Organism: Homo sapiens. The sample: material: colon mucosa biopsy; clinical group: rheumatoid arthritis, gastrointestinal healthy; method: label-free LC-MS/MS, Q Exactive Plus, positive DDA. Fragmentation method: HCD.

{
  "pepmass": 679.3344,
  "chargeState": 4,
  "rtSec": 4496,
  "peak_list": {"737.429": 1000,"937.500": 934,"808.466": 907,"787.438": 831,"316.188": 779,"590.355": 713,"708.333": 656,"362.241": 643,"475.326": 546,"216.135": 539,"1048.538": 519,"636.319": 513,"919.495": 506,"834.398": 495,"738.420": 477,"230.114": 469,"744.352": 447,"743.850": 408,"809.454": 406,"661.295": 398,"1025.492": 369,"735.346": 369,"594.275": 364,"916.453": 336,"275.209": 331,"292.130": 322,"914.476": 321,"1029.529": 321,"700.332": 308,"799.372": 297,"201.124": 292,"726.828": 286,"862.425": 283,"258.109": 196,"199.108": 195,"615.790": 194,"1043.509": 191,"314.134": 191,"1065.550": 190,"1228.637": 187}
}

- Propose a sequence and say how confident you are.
  1. GDDRKQTIDNSQGAYQEAFDISKK - 0.99

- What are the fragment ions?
  275.209  y2+
362.241  y3+
475.326  y4+
590.355  y5+
737.429  y6+
808.466  y7+
937.500  y8+
1065.550  y9+
1228.637  y10+
636.319  y22++++
700.332  b6+
914.476  b8+
615.790  b11++
708.333  b13++
743.850  b14++
919.495  y8-H2O+
1048.538  y9-NH3+
834.398  y15-H2O++
735.346  b14-NH3++
201.124  internal IS
216.135  internal SK
230.114  internal QT
258.109  internal QE
292.130  internal YQ
744.352  b14++ iso1